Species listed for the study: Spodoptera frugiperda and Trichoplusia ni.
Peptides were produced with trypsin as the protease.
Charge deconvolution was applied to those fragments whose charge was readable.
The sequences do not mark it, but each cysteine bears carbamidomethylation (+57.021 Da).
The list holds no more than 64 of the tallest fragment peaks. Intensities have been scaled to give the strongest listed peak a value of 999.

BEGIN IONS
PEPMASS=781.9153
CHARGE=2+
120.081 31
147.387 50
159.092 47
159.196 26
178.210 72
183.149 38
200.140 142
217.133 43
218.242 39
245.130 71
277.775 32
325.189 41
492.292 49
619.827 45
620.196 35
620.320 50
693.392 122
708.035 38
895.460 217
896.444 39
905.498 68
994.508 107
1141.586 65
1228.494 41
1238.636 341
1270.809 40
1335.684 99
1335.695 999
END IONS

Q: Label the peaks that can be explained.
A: {"693.392": "y5", "895.460": "y7 +SN[Deamidated]", "994.508": "y8 +V", "1141.586": "y9 +F", "1238.636": "y10 +P", "619.827": "y10^2+", "1335.695": "y11 +P", "325.189": "b3 +NLP", "200.140": "a2", "217.133": "internal PF-CO", "245.130": "internal PF", "120.081": "F immonium"}

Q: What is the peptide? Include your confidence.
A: NLPPFVSN[Deamidated]ELLYR (confidence 98%)

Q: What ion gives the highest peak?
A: m/z 1335.695 is labelled y11, which refers to the last 11 residues (PPFVSNELLYR), charge 1+.